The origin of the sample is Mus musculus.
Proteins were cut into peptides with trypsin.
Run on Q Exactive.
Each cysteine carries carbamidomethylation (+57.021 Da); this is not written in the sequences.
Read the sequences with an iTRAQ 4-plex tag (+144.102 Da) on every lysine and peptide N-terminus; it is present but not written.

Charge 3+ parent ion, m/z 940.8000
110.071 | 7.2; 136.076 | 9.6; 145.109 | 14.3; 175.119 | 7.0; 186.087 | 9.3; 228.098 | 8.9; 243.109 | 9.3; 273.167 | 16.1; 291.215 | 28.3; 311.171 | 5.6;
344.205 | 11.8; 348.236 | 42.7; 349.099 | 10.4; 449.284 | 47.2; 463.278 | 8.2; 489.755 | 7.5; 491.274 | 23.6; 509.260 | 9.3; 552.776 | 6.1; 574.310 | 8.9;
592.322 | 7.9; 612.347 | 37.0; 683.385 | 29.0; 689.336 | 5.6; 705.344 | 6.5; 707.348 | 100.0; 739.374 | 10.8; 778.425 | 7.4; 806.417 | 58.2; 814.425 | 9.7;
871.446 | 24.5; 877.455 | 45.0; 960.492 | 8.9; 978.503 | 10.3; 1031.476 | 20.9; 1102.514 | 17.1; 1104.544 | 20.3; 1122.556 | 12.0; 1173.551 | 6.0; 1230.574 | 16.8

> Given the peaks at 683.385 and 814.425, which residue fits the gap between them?
Subtraction gives 131.040, which matches the residue mass of methionine (M) (131.040).

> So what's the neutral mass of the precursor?
Computed: 2819.378 Da. Method: (m/z − 1.00728) × 3.

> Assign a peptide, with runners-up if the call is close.
QAFTDVATGSLGQGLGAACGMAYTGK - confident, 99%

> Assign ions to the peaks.
291.215 y1 +K; 348.236 y2 +G; 449.284 y3 +T; 612.347 y4 +Y; 683.385 y5 +A; 814.425 y6 +M; 871.446 y7 +G; 1031.476 y8 +C; 1102.514 y9 +A; 1173.551 y10 +A; 1230.574 y11 +G; 273.167 b1 +Q; 344.205 b2 +A; 491.274 b3 +F; 592.322 b4 +T; 707.348 b5 +D; 806.417 b6 +V; 877.455 b7 +A; 978.503 b8 +T; 1122.556 b10 +GS; 574.310 b4-H2O; 689.336 b5-H2O; 960.492 b8-H2O; 1104.544 b10-H2O; 463.278 a3; 778.425 a6; 186.087 internal GQ; 243.109 internal GQG; 349.099 internal CGM; 136.076 imm Y; 145.109 intact tag

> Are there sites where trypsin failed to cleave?
No.

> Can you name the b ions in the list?
b1, b2, b3, b4, b5, b6, b7, b8 and b10.